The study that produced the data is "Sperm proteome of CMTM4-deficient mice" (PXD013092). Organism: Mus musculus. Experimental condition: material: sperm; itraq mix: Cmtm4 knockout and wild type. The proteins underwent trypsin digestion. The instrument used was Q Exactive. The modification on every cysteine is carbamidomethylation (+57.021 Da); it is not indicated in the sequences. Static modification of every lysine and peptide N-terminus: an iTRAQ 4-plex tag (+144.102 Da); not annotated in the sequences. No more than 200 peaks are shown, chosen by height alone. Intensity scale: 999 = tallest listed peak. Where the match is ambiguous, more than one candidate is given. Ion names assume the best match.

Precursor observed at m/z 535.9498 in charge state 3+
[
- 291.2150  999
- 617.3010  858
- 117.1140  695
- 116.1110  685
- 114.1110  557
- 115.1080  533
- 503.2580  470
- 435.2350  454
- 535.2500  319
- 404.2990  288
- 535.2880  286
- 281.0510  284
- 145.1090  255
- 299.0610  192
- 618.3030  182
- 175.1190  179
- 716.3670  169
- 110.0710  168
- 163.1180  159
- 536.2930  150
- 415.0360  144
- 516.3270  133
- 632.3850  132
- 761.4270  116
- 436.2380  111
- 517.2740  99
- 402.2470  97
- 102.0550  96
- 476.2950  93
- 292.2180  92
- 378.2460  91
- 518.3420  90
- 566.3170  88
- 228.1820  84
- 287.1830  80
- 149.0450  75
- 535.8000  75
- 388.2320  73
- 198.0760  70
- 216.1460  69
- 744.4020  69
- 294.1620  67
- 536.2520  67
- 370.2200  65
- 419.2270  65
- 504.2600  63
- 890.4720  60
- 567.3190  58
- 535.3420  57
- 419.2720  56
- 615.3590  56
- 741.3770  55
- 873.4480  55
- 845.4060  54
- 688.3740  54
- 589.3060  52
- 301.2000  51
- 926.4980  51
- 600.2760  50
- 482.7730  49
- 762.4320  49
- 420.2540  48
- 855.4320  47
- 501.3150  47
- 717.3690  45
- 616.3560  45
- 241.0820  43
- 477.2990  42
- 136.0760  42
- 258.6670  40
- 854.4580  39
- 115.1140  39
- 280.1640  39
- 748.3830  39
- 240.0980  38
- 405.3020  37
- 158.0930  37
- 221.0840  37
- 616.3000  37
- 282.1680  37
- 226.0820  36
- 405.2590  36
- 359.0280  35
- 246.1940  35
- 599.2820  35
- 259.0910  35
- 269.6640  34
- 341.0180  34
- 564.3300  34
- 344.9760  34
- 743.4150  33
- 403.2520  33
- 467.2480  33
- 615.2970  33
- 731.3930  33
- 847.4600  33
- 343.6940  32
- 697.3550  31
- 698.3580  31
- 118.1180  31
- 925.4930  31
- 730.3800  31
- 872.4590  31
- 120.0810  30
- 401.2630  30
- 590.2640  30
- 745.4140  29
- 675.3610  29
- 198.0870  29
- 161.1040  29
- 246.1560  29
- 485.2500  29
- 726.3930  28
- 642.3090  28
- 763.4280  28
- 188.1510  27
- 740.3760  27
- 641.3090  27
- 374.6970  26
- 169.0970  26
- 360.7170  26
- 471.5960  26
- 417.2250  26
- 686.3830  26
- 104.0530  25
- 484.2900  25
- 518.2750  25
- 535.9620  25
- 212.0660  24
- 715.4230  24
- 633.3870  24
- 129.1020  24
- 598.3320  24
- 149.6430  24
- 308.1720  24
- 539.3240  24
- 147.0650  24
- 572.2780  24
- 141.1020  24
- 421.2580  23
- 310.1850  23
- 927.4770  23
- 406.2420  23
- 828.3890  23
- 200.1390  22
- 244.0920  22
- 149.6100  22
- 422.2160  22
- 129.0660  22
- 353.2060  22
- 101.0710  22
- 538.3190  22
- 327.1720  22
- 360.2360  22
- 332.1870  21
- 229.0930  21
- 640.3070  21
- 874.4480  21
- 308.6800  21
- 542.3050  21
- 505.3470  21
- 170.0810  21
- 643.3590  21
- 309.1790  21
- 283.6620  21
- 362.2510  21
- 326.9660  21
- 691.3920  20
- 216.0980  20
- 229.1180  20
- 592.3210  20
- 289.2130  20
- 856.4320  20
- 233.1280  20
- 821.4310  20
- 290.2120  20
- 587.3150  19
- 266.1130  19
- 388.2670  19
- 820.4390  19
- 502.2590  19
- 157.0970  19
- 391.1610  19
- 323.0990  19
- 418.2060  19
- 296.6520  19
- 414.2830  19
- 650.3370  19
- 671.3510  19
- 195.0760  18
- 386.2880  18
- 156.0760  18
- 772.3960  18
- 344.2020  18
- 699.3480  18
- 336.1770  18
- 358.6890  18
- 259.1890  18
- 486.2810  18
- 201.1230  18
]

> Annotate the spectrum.
- y1, 291.2150
- y2, 404.2990
- y3, 518.3420
- y4, 632.3850
- y5, 761.4270
- y6, 890.4720
- b1, 216.1460
- b2, 287.1830
- b3, 388.2320
- b4, 503.2580
- b5, 617.3010
- b6, 716.3670
- b7, 845.4060
- y2-H2O, 386.2880
- y3-NH3, 501.3150
- y4-NH3, 615.3590
- y5-H2O, 743.4150
- y5-NH3, 744.4020
- y6-H2O, 872.4590
- y6-NH3, 873.4480
- b3-H2O, 370.2200
- b4-H2O, 485.2500
- b5-NH3, 600.2760
- b6-H2O, 698.3580
- b6-NH3, 699.3480
- b7-NH3, 828.3890
- a1, 188.1510
- a2, 259.1890
- a3, 360.2360
- a5, 589.3060
- a6, 688.3740
- internal VE-CO, 201.1230
- internal EN-CO, 216.0980
- internal EN-H2O, 226.0820
- internal NN, 229.0930
- internal VE, 229.1180
- internal EE-H2O, 241.0820
- internal EN, 244.0920
- internal EE, 259.0910
- imm. E, 102.0550
- whole tag, 145.1090
- tag reporter, 114.1110
- tag reporter, 115.1080
- tag reporter, 115.1140
- tag reporter, 116.1110
- tag reporter, 117.1140
- tag reporter 13C, 118.1180
- y1 13C, 292.2180
- y2 13C, 405.3020
- b4 13C, 504.2600
- b5 13C, 618.3030
- y4 13C, 633.3870
- b6 13C, 717.3690
- y5 13C, 762.4320
- y6-NH3 13C, 874.4480

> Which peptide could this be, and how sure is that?
#1 AATDNVEENNLK (prob. 99%)

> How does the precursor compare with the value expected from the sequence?
Calculation gives m/z 535.9489, hence an error of +1.6 ppm.

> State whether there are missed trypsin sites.
No site was missed.

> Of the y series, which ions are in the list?
y1, y2, y3, y4, y5 and y6.

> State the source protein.
Leucine rich repeat containing 37A (Lrrc37a, B1AWG4), residues 2987 to 2998.